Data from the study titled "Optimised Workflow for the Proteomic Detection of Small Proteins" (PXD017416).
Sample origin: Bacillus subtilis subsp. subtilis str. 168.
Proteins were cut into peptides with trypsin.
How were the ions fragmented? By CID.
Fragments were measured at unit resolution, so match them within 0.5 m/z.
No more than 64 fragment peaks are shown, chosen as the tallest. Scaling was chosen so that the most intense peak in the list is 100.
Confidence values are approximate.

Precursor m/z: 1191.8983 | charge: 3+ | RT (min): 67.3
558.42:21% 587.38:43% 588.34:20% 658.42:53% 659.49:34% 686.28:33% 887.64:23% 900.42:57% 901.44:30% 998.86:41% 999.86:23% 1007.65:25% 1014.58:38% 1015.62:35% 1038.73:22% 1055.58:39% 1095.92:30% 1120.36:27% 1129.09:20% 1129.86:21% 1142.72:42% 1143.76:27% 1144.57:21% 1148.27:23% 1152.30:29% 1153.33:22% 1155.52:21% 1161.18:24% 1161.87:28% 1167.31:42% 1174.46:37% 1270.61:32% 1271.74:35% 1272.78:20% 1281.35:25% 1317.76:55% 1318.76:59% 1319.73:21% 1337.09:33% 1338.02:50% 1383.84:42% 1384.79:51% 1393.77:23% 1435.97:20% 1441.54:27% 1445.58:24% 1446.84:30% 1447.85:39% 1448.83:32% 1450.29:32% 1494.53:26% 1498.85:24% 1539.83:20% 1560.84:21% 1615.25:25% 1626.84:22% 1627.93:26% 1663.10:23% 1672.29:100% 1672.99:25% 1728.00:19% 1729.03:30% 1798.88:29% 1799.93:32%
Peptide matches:
1. M(ox)SDLLQ(-nh3)DVNQQLDQTANTLESTDQDIANQIRG 25%
2. M(ox)SDLLQDVN(-nh3)QQLDQTANTLESTDQDIANQIRG 5%
Neutral mass: 3572.673 Da
Interpreted peaks (first sequence): b5-H2O = 558.42, y5 = 587.38, y5+i = 588.34, y6 = 658.42, b16^2 = 900.42, y9 = 1014.58, b19-H2O^2 = 1055.58, y20^2 = 1095.92, b20-H2O^2 = 1120.36, b20^2 = 1129.09, y10 = 1129.86, y21^2 = 1152.30, b11 = 1271.74, b11+i = 1272.78, y12 = 1317.76, y24^2 = 1337.09, b12 = 1384.79, y13 = 1446.84, b27^2 = 1494.53, b29^2 = 1615.25, b14 = 1627.93, b30-H2O^2 = 1663.10, b15 = 1729.03